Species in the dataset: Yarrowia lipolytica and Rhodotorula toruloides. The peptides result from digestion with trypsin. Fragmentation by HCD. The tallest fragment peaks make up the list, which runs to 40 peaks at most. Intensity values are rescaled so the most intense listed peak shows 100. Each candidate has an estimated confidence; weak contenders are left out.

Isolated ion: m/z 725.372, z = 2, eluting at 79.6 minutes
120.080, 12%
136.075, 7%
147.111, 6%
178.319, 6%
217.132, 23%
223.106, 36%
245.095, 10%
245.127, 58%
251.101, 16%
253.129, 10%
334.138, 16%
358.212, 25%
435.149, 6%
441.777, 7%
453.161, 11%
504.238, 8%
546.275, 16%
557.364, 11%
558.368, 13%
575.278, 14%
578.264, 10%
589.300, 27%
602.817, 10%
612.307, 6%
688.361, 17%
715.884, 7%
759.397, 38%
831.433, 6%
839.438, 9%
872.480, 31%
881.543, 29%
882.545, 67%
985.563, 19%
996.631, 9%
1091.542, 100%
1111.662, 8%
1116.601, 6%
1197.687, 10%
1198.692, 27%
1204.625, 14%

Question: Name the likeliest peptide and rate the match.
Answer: GEFMLIALANQDK
P(correct): 99%

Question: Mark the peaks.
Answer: 147.111 y1, 504.238 y4, 575.278 y5, 688.361 y6, 759.397 y7, 872.480 y8, 985.563 y9, 1116.601 y10, 334.138 b3, 578.264 b5, 358.212 int MLI, 120.080 imm. F

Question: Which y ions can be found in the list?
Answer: y1, y4, y5, y6, y7, y8, y9 and y10.

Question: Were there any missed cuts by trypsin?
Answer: Missed cleavages: none.

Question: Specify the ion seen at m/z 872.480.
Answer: The ion observed at m/z 872.480 is y8. It represents the last 8 residues (IALANQDK), charge 1+.